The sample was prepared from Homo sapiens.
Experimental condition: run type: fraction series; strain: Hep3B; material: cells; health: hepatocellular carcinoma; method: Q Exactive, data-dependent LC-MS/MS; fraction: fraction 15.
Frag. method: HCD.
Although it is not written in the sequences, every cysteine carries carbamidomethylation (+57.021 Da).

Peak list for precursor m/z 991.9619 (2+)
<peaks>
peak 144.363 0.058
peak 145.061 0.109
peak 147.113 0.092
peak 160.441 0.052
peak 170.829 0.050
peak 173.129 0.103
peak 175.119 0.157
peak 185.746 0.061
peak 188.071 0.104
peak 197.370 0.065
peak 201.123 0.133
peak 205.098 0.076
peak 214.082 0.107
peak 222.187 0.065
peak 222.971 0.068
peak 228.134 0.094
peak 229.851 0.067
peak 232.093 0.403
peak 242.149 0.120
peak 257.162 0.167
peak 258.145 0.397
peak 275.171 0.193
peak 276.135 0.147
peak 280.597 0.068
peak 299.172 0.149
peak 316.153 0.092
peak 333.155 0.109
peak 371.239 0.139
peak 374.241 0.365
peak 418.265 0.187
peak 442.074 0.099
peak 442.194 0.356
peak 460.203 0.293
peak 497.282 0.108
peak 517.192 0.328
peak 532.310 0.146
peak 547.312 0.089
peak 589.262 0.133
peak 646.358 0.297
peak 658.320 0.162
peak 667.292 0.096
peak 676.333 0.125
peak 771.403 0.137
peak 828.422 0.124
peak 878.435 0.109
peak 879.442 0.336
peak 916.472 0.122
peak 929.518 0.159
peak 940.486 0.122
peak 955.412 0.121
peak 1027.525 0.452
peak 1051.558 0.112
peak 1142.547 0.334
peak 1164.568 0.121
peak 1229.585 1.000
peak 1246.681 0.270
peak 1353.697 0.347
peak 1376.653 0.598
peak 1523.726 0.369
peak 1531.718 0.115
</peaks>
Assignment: SGSLDFFSDSFFNSAVQK (0.99)
Elemental formula: C90H127N21O30 | Calculated mass: 1981.9058 Da | Backbone bonds with an ion: 13 of 17 | Protein: Dolichyl-diphosphooligosaccharide--protein glycosyltransferase 48 kDa subunit (DDOST, P39656) | Organism: Homo sapiens | Order taken from the database: S1-G2, L4-D5, S14-A15
Ion assignments:
y1 147.11
y2 275.17
y3 374.24
y5 532.31
y6 646.36
y8 940.49
y9 1027.53
y10 1142.55
y11 1229.59
y12 1376.65
y13 1523.73
b2 145.06
b3 232.09
b5 460.20
y2-H2O 257.16
y2-NH3 258.15
b3-H2O 214.08
b5-H2O 442.19
b6-H2O 589.26
int SL-CO 173.13
int SL 201.12
int VQ 228.13
int AVQ 299.17
int SLD 316.15